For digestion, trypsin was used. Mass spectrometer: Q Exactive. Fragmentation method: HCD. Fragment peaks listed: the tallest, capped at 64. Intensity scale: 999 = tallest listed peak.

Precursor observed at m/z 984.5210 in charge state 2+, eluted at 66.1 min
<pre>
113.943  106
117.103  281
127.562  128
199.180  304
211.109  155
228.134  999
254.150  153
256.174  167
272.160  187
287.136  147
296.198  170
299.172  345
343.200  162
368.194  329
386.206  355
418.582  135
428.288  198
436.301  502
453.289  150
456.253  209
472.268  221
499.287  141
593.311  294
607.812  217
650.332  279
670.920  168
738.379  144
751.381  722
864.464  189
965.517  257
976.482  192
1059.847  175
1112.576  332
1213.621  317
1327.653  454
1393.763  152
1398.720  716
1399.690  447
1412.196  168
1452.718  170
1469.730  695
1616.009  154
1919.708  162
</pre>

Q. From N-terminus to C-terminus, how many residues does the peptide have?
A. 19 residues long.

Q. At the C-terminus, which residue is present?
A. K (lysine).

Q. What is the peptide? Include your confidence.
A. VQASLAANTFTITGHAETK(+8.01) 0.99

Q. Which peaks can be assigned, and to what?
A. y2+ 256.174 | y4+ 456.253 | y5+ 593.311 | y6+ 650.332 | y7+ 751.381 | y8+ 864.464 | y9+ 965.517 | y10+ 1112.576 | y11+ 1213.621 | y12+ 1327.653 | y13+ 1398.720 | y14+ 1469.730 | b2+ 228.134 | b3+ 299.172 | b4+ 386.206 | b5+ 499.287 | y14-NH3+ 1452.718 | b2-NH3+ 211.109 | b4-H2O+ 368.194 | b8-NH3+ 738.379 | ASL-H2O internal 254.150 | ASL internal 272.160 | QAS internal 287.136 | ASLA internal 343.200